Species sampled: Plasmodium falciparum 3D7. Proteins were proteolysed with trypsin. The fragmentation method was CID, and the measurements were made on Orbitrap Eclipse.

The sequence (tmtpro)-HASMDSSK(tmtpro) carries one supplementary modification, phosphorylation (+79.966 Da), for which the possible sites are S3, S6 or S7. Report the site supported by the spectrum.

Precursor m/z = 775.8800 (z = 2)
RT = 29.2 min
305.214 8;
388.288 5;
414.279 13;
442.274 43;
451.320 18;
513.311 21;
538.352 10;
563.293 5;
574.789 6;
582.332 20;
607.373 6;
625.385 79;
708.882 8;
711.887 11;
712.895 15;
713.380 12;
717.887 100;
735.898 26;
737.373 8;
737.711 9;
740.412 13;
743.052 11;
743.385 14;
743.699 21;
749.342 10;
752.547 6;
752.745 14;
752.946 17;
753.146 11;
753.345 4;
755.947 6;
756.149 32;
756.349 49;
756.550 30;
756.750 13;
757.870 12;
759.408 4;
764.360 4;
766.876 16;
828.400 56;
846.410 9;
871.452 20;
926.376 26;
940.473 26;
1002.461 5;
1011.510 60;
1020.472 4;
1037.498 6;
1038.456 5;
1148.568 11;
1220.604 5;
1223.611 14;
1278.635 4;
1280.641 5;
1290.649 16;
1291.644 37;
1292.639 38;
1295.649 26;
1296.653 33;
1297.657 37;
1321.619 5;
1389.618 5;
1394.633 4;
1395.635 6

What is seen for y(3) at 625.385, y(5) at 871.452 and b(5) at 926.376 fits S3 and does not fit S6. There is a fit between y(3) at 625.385, y(5) at 871.452 and b(5) at 926.376 and S3, and none between y(3) at 625.385, y(5) at 871.452 and b(5) at 926.376 and S7. It is on S3, making the peptide (tmtpro)-HAS(ph)MDSSK(tmtpro).

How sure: 0.99
Marked peaks:
y(3)	625.385
y(7)-H3PO4	1011.510
b(5)-H3PO4	828.400
b(1)	442.274
y(6)-H3PO4	940.473
b(5)	926.376
b(2)	513.311
b(3)-H3PO4	582.332
y(5)	871.452
y(1)	451.320
parent-H2O++	766.876
a(1)	414.279
y(4)	740.412
b(4)-H3PO4	713.380
y(2)	538.352
whole tag	305.214
y(3)-H2O	607.373
y(6)	1038.456
b(7)-H3PO4	1002.461